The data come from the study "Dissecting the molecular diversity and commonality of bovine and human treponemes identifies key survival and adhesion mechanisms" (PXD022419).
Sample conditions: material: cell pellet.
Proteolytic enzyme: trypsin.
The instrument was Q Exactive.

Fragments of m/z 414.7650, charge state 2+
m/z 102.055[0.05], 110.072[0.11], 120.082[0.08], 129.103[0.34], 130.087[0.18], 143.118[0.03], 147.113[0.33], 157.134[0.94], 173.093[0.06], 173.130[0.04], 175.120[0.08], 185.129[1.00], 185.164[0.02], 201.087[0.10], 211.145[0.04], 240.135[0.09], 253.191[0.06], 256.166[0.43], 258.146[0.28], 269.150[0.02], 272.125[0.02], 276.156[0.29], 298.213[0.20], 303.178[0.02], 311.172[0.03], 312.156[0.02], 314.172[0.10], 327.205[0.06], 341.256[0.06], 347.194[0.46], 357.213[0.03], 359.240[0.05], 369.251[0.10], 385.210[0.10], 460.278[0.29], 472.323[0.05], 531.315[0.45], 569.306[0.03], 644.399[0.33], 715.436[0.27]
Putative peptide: LAIALAEK
Match probability: 0.99
Runners-up: -
Modified residues: none; Theoretical neutral mass: 827.5117 Da; Matched intensity: 88%; Cleavages seen: 7 of 7; Protein: Phospho-sugar mutase (pgcA, A0A0B7H150); Location: 291-298; Stretches of unproven order: none
Peak labels: 102.055 -> E immonium; 129.103 -> y1-H2O+; 130.087 -> y1-NH3+; 147.113 -> y1+; 157.134 -> a2+; 173.093 -> int(AE-CO); 185.129 -> b2+; 201.087 -> int(AE); 256.166 -> int(AIA); 258.146 -> y2-H2O+; 276.156 -> y2+; 298.213 -> b3+; 314.172 -> int(LAE); 341.256 -> a4+; 347.194 -> y3+; 369.251 -> b4+; 385.210 -> int(ALAE); 460.278 -> y4+; 531.315 -> y5+; 644.399 -> y6+; 715.436 -> y7+